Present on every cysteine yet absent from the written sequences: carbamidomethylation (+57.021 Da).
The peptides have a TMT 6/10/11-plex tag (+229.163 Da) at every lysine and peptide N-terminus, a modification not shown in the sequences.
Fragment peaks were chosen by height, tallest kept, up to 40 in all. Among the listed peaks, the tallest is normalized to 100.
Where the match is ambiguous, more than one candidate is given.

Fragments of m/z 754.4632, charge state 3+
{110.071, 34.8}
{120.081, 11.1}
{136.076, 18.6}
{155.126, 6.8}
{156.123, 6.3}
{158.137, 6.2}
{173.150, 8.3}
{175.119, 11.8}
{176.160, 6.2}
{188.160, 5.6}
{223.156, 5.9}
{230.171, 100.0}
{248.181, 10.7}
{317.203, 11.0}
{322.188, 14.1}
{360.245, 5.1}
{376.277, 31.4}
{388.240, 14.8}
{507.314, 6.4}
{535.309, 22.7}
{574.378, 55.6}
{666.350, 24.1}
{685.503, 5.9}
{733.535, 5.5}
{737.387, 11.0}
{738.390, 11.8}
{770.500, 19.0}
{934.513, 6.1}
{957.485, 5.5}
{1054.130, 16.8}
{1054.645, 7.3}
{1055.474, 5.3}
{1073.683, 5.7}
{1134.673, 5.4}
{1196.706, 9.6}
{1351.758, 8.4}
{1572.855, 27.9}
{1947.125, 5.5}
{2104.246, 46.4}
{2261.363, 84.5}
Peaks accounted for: 376.277 [y1 +K], 733.535 [y2 +K], 1073.683 [b5], 2261.363 [precursor], 136.076 [Imm-Y], 230.171 [whole tag]
Proposed peptide: LKIMEYYEKK [90%]
Mods: only the fixed ones; Chemical formula: C95[13C]16H181N17[15N]4O25S; Precursor error: +0.1 ppm; Measured neutral mass: 2260.368 Da; Order not fixed by the main ion series: L1-E5, Y6-E8

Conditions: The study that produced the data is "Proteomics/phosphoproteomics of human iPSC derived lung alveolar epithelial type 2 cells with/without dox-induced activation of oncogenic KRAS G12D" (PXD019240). The material is from Homo sapiens. Protease used: trypsin. Measurements were performed with Q Exactive HF-X as the instrument. These are deconvoluted peaks, so an ion of higher charge, the precursor included, can appear at its 1+ m/z.